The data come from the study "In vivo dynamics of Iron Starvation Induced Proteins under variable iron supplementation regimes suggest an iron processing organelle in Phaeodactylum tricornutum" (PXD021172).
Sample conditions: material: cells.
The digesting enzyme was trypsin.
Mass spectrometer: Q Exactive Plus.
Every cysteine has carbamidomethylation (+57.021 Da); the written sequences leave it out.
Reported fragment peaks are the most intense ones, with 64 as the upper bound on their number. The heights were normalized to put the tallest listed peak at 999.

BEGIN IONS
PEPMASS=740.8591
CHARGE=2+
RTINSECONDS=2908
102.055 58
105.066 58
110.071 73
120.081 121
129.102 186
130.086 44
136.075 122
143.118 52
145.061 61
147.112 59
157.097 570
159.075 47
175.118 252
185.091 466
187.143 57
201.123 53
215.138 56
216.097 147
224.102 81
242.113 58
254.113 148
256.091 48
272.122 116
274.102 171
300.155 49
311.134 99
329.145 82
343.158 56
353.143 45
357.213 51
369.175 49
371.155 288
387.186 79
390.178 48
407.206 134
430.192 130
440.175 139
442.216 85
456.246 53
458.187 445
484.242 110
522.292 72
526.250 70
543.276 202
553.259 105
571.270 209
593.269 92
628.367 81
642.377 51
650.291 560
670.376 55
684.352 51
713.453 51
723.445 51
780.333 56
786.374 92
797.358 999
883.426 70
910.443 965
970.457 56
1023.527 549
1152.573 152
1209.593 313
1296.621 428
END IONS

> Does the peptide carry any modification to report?
No, there is none to report.

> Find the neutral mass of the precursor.
1479.704 Da = 2 × (m/z − 1.00728).

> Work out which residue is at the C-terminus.
Arginine, symbol R.

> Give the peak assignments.
175.118 -> y1; 407.206 -> y3; 593.269 -> y5; 650.291 -> y6; 797.358 -> y7; 910.443 -> y8; 1023.527 -> y9; 1152.573 -> y10; 1209.593 -> y11; 1296.621 -> y12; 185.091 -> b2; 272.122 -> b3; 329.145 -> b4; 458.187 -> b5; 571.270 -> b6; 684.352 -> b7; 390.178 -> y3-NH3; 780.333 -> y7-NH3; 254.113 -> b3-H2O; 311.134 -> b4-H2O; 440.175 -> b5-H2O; 553.259 -> b6-H2O; 157.097 -> a2; 430.192 -> a5; 543.276 -> a6; 145.061 -> int. SG; 224.102 -> int. PSG-H2O; 242.113 -> int. PSG; 256.091 -> int. SGE-H2O; 274.102 -> int. SGE; 300.155 -> int. GEI; 371.155 -> int. PSGE; 387.186 -> int. SGEI; 484.242 -> int. PSGEI; 102.055 -> E immonium; 120.081 -> F immonium

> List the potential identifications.
SPSGEIIFGGETMR
Match probability: 0.99

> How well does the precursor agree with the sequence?
Taking 740.8587 as the calculated m/z, the error equals +0.6 ppm.

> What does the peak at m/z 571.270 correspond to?
Identity of m/z 571.270: b6 - the first 6 residues (SPSGEI), charge 1+.

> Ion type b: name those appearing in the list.
b2, b3, b4, b5, b6 and b7.

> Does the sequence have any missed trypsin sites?
Count: 0.